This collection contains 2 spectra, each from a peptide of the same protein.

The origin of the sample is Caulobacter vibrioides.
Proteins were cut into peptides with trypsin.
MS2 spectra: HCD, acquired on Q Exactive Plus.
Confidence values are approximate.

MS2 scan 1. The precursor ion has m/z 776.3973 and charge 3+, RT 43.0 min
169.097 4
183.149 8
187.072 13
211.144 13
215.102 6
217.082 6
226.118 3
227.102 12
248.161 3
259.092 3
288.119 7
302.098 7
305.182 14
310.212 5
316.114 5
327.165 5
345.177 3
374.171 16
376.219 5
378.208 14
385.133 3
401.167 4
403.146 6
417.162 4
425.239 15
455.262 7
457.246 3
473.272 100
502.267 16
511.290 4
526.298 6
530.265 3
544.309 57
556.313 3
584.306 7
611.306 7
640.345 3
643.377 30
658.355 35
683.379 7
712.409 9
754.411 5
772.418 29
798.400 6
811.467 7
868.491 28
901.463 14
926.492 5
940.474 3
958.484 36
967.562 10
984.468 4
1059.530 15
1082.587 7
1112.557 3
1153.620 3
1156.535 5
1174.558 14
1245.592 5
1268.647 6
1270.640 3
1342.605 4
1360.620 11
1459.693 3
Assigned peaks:
248.161: y2 +TK
305.182: y3 +G
376.219: y4 +A
473.272: y5 +P
544.309: y6 +A
643.377: y7 +V
772.418: y8 +E
901.463: y9 +E
958.484: y10 +G
1059.530: y11 +T
530.265: y11²⁺
1174.558: y12 +D
1245.592: y13 +A
1360.620: y14 +D
1459.693: y15 +V
511.290: b5
658.355: b6 +F
378.208: b7²⁺ +P
868.491: b8 +L
967.562: b9 +V
1082.587: b10 +D
1153.620: b11 +A
1268.647: b12 +D
455.262: y5-H2O
526.298: y6-H2O
754.411: y8-H2O
940.474: y10-H2O
1342.605: y14-H2O
640.345: b6-H2O
169.097: int AP
183.149: int PL-CO
187.072: int DA
211.144: int PL
215.102: int VD
217.082: int DT
226.118: int PAG
227.102: int PE
259.092: int EE
288.119: int ADT
302.098: int DAD
310.212: int PLV
316.114: int GEE
327.165: int PAGT
374.171: int PEF
401.167: int VDAD
403.146: int DADT
417.162: int TGEE
425.239: int PLVD
502.267: int KPEF
584.306: int PEFPL
611.306: int PLVDAD
683.379: int PEFPLV
Possible sequences: {"GVKPEFPLVDADTGEEVAPAGTK": "near certain, 99%"}

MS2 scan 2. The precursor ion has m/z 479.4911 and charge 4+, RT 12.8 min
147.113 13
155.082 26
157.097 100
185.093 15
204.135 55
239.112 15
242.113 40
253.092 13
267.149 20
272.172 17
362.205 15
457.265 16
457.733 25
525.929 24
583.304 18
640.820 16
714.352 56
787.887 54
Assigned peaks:
147.113: y1 +K
204.135: y2 +G
362.205: y4 +AS
457.265: y9²⁺
583.304: y11²⁺ +HD
640.820: y12²⁺ +D
714.352: y13²⁺ +F
787.887: y14²⁺ +F
457.733: y17⁴⁺ +PGV
185.093: b2 +SP
242.113: b3 +G
157.097: a2
155.082: int PG
239.112: int TH
253.092: int DH
Possible sequences: {"SPGVFFDHDKGKTHASGK": "near certain, 99%"}

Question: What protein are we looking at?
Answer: DNA-directed RNA polymerase subunit beta (rpoB, B8GZW7).

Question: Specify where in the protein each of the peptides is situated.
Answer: SPGVFFDHDKGKTHASGK (158-175), GVKPEFPLVDADTGEEVAPAGTK (254-276).

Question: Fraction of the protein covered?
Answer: 41 of 1356 residues covered (3%).